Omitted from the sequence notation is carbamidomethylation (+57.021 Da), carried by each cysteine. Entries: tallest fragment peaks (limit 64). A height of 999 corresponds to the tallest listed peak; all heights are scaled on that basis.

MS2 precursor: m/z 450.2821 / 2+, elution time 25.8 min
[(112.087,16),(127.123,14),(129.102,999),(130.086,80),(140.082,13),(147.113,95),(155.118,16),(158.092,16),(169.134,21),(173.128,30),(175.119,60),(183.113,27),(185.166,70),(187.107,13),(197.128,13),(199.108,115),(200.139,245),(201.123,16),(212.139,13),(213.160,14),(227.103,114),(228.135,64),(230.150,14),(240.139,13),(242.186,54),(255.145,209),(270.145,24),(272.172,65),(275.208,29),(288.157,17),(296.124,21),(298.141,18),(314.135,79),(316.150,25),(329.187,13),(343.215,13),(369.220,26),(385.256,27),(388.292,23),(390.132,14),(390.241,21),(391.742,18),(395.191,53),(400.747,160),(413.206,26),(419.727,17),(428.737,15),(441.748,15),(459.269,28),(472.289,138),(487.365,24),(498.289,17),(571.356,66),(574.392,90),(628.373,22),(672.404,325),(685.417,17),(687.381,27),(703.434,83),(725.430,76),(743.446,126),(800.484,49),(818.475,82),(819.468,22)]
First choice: VPESVLKK (prob. 99%)
Modifications: none; Calculated mass: 898.5488 Da; Cleavages seen: 7 of 7; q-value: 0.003; Precursor neutral mass: 898.550 Da; Cleavage: one end was not made by the enzyme
Fragment annotation: 147.113: y1, 275.208: y2, 388.292: y3, 487.365: y4, 574.392: y5, 703.434: y6, 800.484: y7, 400.747: y7^2, 197.128: b2, 413.206: b4, 129.102: y1-18, 130.086: y1-17, 685.417: y6-18, 343.215: y6-18^2, 391.742: y7-18^2, 395.191: b4-18, 169.134: a2

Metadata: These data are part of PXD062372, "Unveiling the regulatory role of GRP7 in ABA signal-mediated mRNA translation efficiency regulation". Sample source (organism): Arabidopsis thaliana. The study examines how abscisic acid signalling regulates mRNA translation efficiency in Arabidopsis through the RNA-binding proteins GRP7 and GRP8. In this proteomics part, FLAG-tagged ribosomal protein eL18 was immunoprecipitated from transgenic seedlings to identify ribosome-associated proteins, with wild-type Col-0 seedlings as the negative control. The sample: material: seedlings, 3 days old; strain: Col-0; genotype: pACTIN2::FLAG-eL18y transgenic; extract: anti-FLAG immunoprecipitate; method: in-gel digest, nanoLC-MS/MS Q Exactive. Digested with trypsin. The method of fragmentation was HCD.